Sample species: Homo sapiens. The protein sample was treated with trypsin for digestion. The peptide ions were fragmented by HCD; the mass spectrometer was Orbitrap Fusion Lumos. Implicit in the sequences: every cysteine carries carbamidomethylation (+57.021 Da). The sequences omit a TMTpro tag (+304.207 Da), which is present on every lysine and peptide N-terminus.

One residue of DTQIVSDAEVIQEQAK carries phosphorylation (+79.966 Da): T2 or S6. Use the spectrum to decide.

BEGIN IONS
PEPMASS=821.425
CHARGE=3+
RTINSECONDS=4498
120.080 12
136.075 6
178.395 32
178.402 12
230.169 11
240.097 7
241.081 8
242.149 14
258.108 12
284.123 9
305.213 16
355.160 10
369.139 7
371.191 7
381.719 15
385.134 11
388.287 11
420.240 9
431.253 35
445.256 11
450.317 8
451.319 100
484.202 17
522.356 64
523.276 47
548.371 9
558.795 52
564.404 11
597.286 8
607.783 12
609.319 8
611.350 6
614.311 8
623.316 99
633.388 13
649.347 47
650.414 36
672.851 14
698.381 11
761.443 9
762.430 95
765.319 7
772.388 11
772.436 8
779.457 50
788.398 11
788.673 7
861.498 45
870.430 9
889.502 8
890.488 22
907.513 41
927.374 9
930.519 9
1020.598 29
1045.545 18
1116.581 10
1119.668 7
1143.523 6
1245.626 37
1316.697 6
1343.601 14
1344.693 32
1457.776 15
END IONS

For b3 at 649.347 and b5 at 861.498, S6 gives a match and placement on T2 gives none. So it is S6: DTQIVS(ph)DAEVIQEQAK.

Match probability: 0.99
Interpreted peaks: 451.319 is y1, 522.356 is y2, 650.414 is y3, 779.457 is y4, 907.513 is y5, 1020.598 is y6, 1119.668 is y7, 420.240 is b1, 649.347 is b3, 762.430 is b4, 861.498 is b5, 1143.523 is b7, 1343.601 is b9, 633.388 is y3-NH3, 761.443 is y4-H2O, 381.719 is y4-NH3++, 889.502 is y5-H2O, 890.488 is y5-NH3, 445.256 is y5-H2O++, 930.519 is b6-H3PO4, 1045.545 is b7-H3PO4, 1116.581 is b8-H3PO4, 1245.626 is b9-H3PO4, 1344.693 is b10-H3PO4, 1457.776 is b11-H3PO4, 240.097 is int QE-H2O, 242.149 is int QI, 258.108 is int QE, 371.191 is int IQE, 305.213 is cleaved tag